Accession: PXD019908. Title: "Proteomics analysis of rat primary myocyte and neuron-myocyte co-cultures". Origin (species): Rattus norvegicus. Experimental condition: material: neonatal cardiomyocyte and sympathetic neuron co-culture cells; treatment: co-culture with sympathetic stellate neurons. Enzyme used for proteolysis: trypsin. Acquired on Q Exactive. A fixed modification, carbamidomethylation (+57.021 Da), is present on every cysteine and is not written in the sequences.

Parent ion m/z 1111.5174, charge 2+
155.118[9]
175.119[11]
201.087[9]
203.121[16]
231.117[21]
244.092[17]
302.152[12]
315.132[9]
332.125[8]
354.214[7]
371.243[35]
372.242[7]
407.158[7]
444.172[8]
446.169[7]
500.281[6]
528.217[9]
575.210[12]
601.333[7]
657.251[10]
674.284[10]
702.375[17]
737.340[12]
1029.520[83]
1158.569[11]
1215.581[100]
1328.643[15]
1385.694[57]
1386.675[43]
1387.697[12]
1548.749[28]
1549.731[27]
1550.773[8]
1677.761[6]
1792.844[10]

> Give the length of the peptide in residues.
Residues: 20.

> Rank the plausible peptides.
VMAENEYGIGEPTETTEPVR (0.99)

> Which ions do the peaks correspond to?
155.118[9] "?"
175.119[11] "y1"
201.087[9] "int(AE)"
203.121[16] "a2"
231.117[21] "b2"
244.092[17] "int(EN)"
302.152[12] "b3"
315.132[9] "int(AEN)"
332.125[8] "int(MAE)"
354.214[7] "y3-NH3"
371.243[35] "y3"
372.242[7] "?"
407.158[7] "int(NEY)"
444.172[8] "int(AENE)"
446.169[7] "int(MAEN)"
500.281[6] "y4"
528.217[9] "b5-NH3"
575.210[12] "?"
601.333[7] "y5"
657.251[10] "b6-NH3"
674.284[10] "b6"
702.375[17] "y6"
737.340[12] "?"
1029.520[83] "y9"
1158.569[11] "y10"
1215.581[100] "y11"
1328.643[15] "y12"
1385.694[57] "y13"
1386.675[43] "?"
1387.697[12] "?"
1548.749[28] "y14"
1549.731[27] "?"
1550.773[8] "?"
1677.761[6] "?"
1792.844[10] "?"